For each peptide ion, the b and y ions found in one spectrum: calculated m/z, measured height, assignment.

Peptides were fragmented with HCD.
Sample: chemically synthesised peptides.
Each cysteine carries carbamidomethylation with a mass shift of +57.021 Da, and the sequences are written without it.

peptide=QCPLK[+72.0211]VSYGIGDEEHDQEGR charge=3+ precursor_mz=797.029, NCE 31
175.119(23) <y1>; 181.095(8) <y3^2+>; 232.140(34) <y2>; 245.124(1) <y4^2+>; 361.183(9) <y3>; 371.167(17) <y6^2+>; 435.689(6) <y7^2+>; 489.242(28) <y4>; 499.233(1) <b4>; 557.723(5) <y9^2+>
586.234(24) <y10^2+>; 604.269(42) <y5>; 642.776(16) <y11^2+>; 671.287(36) <y12^2+>; 695.837(1) <b12^2+>; 699.349(4) <b5>; 741.327(25) <y6>; 752.819(21) <y13^2+>; 796.335(100) <y14^2+>; 798.418(1) <b6>
845.869(64) <y15^2+>; 870.370(16) <y7>; 945.927(28) <y16^2+>; 950.923(6) <b16^2+>; 999.413(15) <y8>; 1002.469(7) <y17^2+>; 1050.995(42) <y18^2+>; 1105.535(1) <b9>; 1114.440(12) <y9>; 1171.461(64) <y10>
1218.619(1) <b10>; 1284.545(13) <y11>; 1341.567(26) <y12>; 1504.630(8) <y13>; 1591.662(19) <y14>; 1690.730(10) <y15>

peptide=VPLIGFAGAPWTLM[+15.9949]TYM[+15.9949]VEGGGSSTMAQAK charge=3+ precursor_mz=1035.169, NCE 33
147.113(46) <y1>; 197.128(41) <b2>; 218.150(28) <y2>; 310.213(28) <b3>; 417.246(42) <y4>; 548.286(16) <y5>; 698.424(17) <b7>; 736.366(19) <y7>; 755.445(21) <b8>; 826.482(84) <b9>
937.441(26) <y10>; 994.462(100) <y11>; 1123.505(70) <y12>; 1222.573(29) <y13>; 1323.746(18) <b13>

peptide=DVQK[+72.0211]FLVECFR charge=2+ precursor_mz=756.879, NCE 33
175.119(100) <y1>; 215.103(48) <b2>; 322.187(19) <y2>; 343.161(54) <b3>; 543.277(58) <b4>; 690.346(12) <b5>; 1338.640(28) <b10>

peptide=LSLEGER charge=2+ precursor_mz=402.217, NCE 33
175.119(27) <y1>; 201.123(20) <b2>; 302.158(1) <y5^2+>; 304.162(2) <y2>; 314.207(1) <b3>; 361.183(46) <y3>; 490.226(47) <y4>; 603.310(63) <y5>; 690.342(100) <y6>

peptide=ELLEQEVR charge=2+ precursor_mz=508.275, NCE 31
175.119(80) <y1>; 243.134(57) <b2>; 266.148(3) <y4^2+>; 274.187(28) <y2>; 356.218(6) <b3>; 387.211(7) <y6^2+>; 403.230(21) <y3>; 485.261(3) <b4>; 531.289(65) <y4>; 613.319(1) <b5>
660.331(100) <y5>; 773.415(94) <y6>; 886.499(8) <y7>

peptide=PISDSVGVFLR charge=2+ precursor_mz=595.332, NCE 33
175.119(11) <y1>; 211.144(16) <b2>; 288.203(2) <y2>; 298.176(5) <b3>; 389.235(1) <y7^2+>; 413.203(4) <b4>; 435.271(3) <y3>; 500.235(1) <b5>; 534.340(1) <y4>; 591.361(15) <y5>
690.430(6) <y6>; 755.393(1) <b8>; 777.462(25) <y7>; 892.489(12) <y8>; 979.521(100) <y9>; 1092.605(21) <y10>

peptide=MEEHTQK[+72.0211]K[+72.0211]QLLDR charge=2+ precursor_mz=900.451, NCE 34
175.119(82) <y1>; 261.090(15) <b2>; 290.146(16) <y2>; 390.133(3) <b3>; 403.230(17) <y3>; 516.314(19) <y4>; 527.192(22) <b4>; 628.240(16) <b5>; 642.798(3) <b9^2+>; 644.373(25) <y5>
705.889(32) <y10^2+>; 756.298(10) <b6>; 770.410(10) <y11^2+>; 834.931(7) <y12^2+>; 844.489(46) <y6>; 956.414(13) <b7>; 1044.605(48) <y7>; 1156.530(9) <b8>; 1172.663(57) <y8>; 1273.711(100) <y9>
1284.589(5) <b9>; 1397.673(6) <b10>; 1410.770(17) <y10>; 1539.812(5) <y11>; 1625.784(9) <b12>

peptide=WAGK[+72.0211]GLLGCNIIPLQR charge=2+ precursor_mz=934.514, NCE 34
175.119(21) <y1>; 258.124(7) <b2>; 303.178(5) <y2>; 315.145(7) <b3>; 416.262(4) <y3>; 513.314(100) <y4>; 572.283(2) <b5>; 626.398(15) <y5>; 685.367(5) <b6>; 739.482(4) <y6>
798.451(5) <b7>; 853.525(6) <y7>; 1070.578(7) <y9>; 1353.767(10) <y12>

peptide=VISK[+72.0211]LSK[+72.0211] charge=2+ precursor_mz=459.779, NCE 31
213.160(32) <b2>; 219.134(78) <y1>; 300.192(6) <b3>; 306.166(100) <y2>; 307.200(1) <b5^2+>; 419.250(32) <y3>; 500.308(16) <b4>; 613.392(7) <b5>; 619.366(4) <y4>; 700.424(3) <b6>
706.398(6) <y5>; 819.482(2) <y6>

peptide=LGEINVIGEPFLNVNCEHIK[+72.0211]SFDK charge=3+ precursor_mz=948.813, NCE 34
147.113(20) <y1>; 171.113(37) <b2>; 262.140(15) <y2>; 300.155(100) <b3>; 409.208(16) <y3>; 413.239(13) <b4>; 496.240(50) <y4>; 527.282(10) <b5>; 626.351(24) <b6>; 696.356(37) <y5>
809.440(13) <y6>; 946.499(24) <y7>

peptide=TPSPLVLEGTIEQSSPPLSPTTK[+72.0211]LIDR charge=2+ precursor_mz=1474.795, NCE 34
175.119(37) <y1>; 199.108(14) <b2>; 286.140(11) <b3>; 383.193(12) <b4>; 496.277(27) <b5>; 516.314(8) <y4>; 595.345(31) <b6>; 708.429(16) <b7>; 837.472(10) <b8>; 894.493(9) <b9>
977.528(9) <y17^2+>; 1015.578(53) <y8>; 1102.610(28) <y9>; 1312.747(16) <y11>; 1409.800(100) <y12>; 1496.832(22) <y13>; 1583.864(21) <y14>; 1711.922(15) <y15>; 1840.965(16) <y16>

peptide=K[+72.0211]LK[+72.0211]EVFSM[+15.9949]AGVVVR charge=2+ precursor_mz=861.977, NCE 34
175.119(100) <y1>; 274.187(29) <y2>; 314.207(55) <b2>; 373.256(24) <y3>; 514.324(66) <b3>; 529.346(13) <y5>; 600.383(12) <y6>; 643.366(12) <b4>; 742.435(7) <b5>; 747.418(24) <y7>
834.450(33) <y8>; 981.519(65) <y9>; 1080.587(38) <y10>; 1209.630(26) <y11>; 1409.746(40) <y12>